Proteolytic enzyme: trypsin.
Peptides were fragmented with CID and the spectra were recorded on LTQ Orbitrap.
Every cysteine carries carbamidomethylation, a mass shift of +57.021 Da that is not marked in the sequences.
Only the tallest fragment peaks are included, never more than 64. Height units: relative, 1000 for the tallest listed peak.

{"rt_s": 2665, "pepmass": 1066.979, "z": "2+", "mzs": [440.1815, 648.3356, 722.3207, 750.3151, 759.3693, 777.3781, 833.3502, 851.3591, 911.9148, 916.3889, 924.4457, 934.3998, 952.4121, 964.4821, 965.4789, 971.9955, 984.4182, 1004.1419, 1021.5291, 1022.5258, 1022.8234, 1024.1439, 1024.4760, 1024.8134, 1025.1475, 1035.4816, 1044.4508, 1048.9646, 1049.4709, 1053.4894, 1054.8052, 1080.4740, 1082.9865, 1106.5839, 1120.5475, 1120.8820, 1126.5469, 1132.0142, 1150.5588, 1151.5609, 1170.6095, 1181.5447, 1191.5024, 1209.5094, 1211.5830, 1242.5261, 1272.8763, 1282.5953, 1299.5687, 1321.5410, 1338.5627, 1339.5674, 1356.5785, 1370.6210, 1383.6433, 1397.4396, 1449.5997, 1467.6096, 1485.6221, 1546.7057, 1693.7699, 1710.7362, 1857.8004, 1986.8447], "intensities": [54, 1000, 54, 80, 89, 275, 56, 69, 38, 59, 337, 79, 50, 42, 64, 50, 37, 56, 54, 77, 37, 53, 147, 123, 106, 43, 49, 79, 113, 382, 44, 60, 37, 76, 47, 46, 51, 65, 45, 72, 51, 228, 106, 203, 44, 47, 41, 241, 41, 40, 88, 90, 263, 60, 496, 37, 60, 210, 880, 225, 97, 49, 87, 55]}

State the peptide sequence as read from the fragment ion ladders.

The uncharged mass of the precursor at m/z 1066.979 (2+) is 2131.943 Da.

Reading the y ions from the C-terminus, with water plus a proton (19.018) as the start:
y? 648.3356: +629.3178 = an unresolved gap
y? 777.3781: +129.0425 = E
y? 924.4457: +147.0676 = F
y? 1053.4894: +129.0437 = E
y? 1181.5447: +128.0553 = Q
y? 1282.5953: +101.0506 = T
y? 1383.6433: +101.0480 = T
y? 1546.7057: +163.0624 = Y
y? 1693.7699: +147.0642 = F
Delta mass, final y ion to intact peptide (MH+): 439.18 = an unresolved gap

Here is the b series, read from the N-terminus and starting from a proton (1.007):
b? 440.1815: +439.1742 = an unresolved gap
b? 750.3151: +310.1336 = a gap that fits F + Y (order open)
b? 851.3591: +101.0440 = T
b? 952.4121: +101.0530 = T
b? 1080.4740: +128.0619 = Q
b? 1209.5094: +129.0354 = E
b? 1356.5785: +147.0691 = F
b? 1485.6221: +129.0436 = E
b? 1710.7362: +225.1141 = a gap that fits P + Q (order open)
b? 1857.8004: +147.0642 = F
b? 1986.8447: +129.0443 = E
Delta (MH+ - H2O - last b): 128.10 = K

Reading, N- to C-terminus: <gap 439.1742>FYTTQEFE<gap 225.1141>FEK (unresolved stretches are given as masses).

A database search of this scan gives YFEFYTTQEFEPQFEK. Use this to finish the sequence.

Gap 439.1742 -> YFE (439.174)
Gap 225.1141 -> PQ (225.111)
Peptide mass: 2131.941 Da (calculated).

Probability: 99%
Identified fragments:
440.18 b(3)
648.34 y(5)
722.32 a(5)
750.32 b(5)
759.37 y(6)-H2O
777.38 y(6)
833.35 b(6)-H2O
851.36 b(6)
911.91 y(14)++
924.45 y(7)
934.40 b(7)-H2O
952.41 b(7)
1035.48 y(8)-H2O
1053.49 y(8)
1080.47 b(8)
1181.54 y(9)
1191.50 b(9)-H2O
1209.51 b(9)
1282.60 y(10)
1338.56 b(10)-H2O
1339.57 b(10)-H2O isotope
1356.58 b(10)
1383.64 y(11)
1467.61 b(11)-H2O
1485.62 b(11)
1546.71 y(12)
1693.77 y(13)
1710.74 b(13)
1857.80 b(14)
1986.84 b(15)